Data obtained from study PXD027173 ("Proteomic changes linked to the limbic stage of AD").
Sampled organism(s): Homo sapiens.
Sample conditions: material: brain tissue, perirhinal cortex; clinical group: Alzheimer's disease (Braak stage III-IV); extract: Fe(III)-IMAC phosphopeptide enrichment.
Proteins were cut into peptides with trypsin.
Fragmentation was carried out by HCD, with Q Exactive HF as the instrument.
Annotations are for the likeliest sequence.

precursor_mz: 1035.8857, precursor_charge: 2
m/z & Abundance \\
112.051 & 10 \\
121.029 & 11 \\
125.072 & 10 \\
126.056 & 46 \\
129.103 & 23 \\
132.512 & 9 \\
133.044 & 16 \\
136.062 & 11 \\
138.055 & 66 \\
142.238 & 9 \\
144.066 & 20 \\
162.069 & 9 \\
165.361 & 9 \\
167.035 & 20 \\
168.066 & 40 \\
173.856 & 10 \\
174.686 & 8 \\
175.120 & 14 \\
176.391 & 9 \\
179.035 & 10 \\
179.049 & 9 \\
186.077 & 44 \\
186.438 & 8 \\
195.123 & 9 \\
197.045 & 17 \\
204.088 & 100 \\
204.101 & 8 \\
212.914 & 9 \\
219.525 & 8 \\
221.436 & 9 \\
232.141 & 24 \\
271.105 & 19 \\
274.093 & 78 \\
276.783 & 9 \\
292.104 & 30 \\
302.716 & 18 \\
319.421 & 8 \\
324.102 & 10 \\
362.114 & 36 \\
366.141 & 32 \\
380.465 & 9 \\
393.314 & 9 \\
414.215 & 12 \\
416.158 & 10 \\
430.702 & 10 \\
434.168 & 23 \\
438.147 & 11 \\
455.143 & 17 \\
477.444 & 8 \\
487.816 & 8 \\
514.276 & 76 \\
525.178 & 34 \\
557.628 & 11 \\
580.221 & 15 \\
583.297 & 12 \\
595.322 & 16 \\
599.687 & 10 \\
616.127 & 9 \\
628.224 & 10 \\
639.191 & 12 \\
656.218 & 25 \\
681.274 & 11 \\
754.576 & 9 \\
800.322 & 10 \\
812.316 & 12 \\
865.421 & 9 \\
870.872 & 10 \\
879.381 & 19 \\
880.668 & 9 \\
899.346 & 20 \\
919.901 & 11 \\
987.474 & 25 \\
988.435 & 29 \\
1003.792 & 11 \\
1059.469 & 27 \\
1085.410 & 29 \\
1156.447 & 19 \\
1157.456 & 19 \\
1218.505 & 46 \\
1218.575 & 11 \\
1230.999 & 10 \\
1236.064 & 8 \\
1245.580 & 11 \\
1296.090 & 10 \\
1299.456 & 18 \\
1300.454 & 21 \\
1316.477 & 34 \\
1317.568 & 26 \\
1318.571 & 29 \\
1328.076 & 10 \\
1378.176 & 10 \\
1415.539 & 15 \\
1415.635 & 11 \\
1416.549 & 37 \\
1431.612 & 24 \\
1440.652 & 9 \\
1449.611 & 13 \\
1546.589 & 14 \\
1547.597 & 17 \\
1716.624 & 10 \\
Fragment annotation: {"y1": 175.120, "y2": 232.141, "y5": 514.276, "y6": 681.274, "y7": 812.316, "y8": 899.346, "y10": 1085.410, "y11": 1156.447, "y12": 1316.477, "y13": 1415.539, "y14": 1546.589, "b3": 362.114, "b4": 525.178, "b5": 656.218, "y6-H3PO4": 583.297, "y12-H3PO4": 1218.505, "y12-NH3": 1299.456, "y13-H3PO4": 1317.568, "b5-NH3": 639.191, "a5": 628.224, "internal NC(+57.02)Y": 438.147, "internal C(+57.02)YM": 455.143, "imm C(cam)": 133.044, "y11 M+1": 1157.456, "y12-NH3 M+1": 1300.454, "y13-H3PO4 M+1": 1318.571, "y14 M+1": 1547.597}
Putative peptide: SNC(+57.02)YMVC(+57.02)AGESMS(+79.97)PGQGR
Posterior probability: 0.99
Lower-ranked matches: none
Modified residues: carbamidomethylation on C3, carbamidomethylation on C7 and phosphorylation on S13
Elemental formula: C77H124N25O32PS4
Monoisotopic mass: 2069.7465 Da
Matched intensity: 33%
Bond coverage: 12 of 17
Protein: Ryanodine receptor 2 (RYR2, Q92736)
Location: 1483-1500
Taxon: Homo sapiens
Measured neutral mass: 2069.757 Da